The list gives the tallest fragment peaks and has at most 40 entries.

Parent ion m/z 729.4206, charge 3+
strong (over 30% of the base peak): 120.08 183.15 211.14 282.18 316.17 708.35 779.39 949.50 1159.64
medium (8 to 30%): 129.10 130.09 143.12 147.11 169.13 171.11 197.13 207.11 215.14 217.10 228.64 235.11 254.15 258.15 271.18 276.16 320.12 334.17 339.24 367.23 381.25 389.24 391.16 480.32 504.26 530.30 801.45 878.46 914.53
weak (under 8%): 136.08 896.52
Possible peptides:
1. FSVLTPVGLLPIAVAGFDIEK | 99%
Modified residues: none
Formula: C105H168N22O28
Theoretical neutral mass: 2185.2398 Da
Bond coverage: 13 of 20
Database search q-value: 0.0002
Order not fixed by the main ion series: F1-S2, L4-G8, P11-I12, G16-F17
Matched peaks: 147.11 is y1+ +K; 276.16 is y2+ +E; 389.24 is y3+ +I; 504.26 is y4+ +D; 708.35 is y6+ +GF; 779.39 is y7+ +A; 878.46 is y8+ +V; 949.50 is y9+ +A; 1159.64 is y11+ +PI; 235.11 is b2+ +FS; 334.17 is b3+ +V; 801.45 is b8+; 914.53 is b9+ +L; 129.10 is y1-H2O+; 130.09 is y1-NH3+; 258.15 is y2-H2O+; 217.10 is b2-H2O+; 316.17 is b3-H2O+; 530.30 is b5-H2O+; 896.52 is b9-H2O+; 207.11 is a2+; 143.12 is int. GL-CO; 169.13 is int. PV-CO; 171.11 is int. GL; 183.15 is int. LP-CO; 197.13 is int. PV; 211.14 is int. LP; 215.14 is int. LT; 254.15 is int. PVG; 282.18 is int. PIA; 320.12 is int. GFD; 367.23 is int. PVGL; 381.25 is int. GLLP; 391.16 is int. AGFD; 480.32 is int. PVGLL; 120.08 is Imm-F

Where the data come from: Cleaved with trypsin. MS instrument: Q Exactive HF | fragmentation: HCD.